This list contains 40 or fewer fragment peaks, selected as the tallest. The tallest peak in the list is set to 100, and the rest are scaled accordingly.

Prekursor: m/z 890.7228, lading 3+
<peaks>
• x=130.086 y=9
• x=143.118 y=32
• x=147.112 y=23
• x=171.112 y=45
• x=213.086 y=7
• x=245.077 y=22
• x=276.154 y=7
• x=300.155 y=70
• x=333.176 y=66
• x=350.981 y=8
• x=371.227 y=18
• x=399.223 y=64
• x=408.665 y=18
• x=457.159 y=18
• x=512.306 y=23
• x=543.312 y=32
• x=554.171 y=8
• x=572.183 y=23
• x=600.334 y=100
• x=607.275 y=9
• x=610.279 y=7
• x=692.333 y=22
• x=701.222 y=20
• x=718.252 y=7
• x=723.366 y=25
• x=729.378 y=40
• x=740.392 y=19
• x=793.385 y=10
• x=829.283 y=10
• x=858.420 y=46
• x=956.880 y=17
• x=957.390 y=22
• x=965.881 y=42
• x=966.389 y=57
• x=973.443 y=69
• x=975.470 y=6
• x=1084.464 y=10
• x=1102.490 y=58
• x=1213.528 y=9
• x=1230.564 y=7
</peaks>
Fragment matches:
130.086 y1-NH3
143.118 a2
147.112 y1
171.112 b2
213.086 PD internal
245.077 DE internal
276.154 y2
300.155 b3
333.176 y3
371.227 a4
399.223 b4
512.306 b5
543.312 y5
572.183 PDEDD internal
600.334 y6
701.222 PDEDDE internal
723.366 b7-NH3
729.378 y7
740.392 b7
858.420 y8
956.880 y17-H2O 2+
957.390 y17-H2O 2+ isotope
965.881 y17 2+
966.389 y17 2+ isotope
973.443 y9
1102.490 y10
1213.528 y11-NH3
Candidate: GLEVINNPDEDDEQEDEEGPLGEK, 0.99
PTMs: none
Calculated mass: 2669.1464 Da
Cleavages seen: 14 of 23
Protein's organism: Homo sapiens
Precursor neutral mass: 2669.147 Da

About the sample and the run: The origin of the sample is Homo sapiens. MS2 fragmentation method: HCD.